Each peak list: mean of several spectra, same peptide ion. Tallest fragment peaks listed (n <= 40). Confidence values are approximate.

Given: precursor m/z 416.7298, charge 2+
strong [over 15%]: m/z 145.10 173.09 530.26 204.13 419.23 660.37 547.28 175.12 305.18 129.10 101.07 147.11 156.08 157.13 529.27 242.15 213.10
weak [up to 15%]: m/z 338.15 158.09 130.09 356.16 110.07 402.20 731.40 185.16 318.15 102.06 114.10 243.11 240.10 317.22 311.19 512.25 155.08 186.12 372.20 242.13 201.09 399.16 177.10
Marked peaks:
  101.07 immonium Q
  129.10 y1-H2O
  130.09 y1-NH3
  145.10 a2
  147.11 y1
  155.08 b2-H2O
  173.09 b2
  186.12 y2-H2O
  204.13 y2
  242.15 int(IQ)
  243.11 int(QN)
  305.18 y3
  402.20 y4-NH3
  419.23 y4
  529.27 y5-H2O
  530.26 y5-NH3
  547.28 y5
  660.37 y6
  731.40 y7
Peptide call: TAIQNTGK, probability 99%
PTMs: none
Chemical formula: C34H61N11O13
Theoretical neutral mass: 831.4450 Da
Bond coverage: 7 of 7
From protein: Uncharacterized protein YncE (yncE, P76116)
Position in protein: 178-185
Taxon: Escherichia coli
Residues the ladder does not order: none

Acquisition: In terms of species, the sample is from Escherichia coli. Spectra were acquired by HCD fragmentation.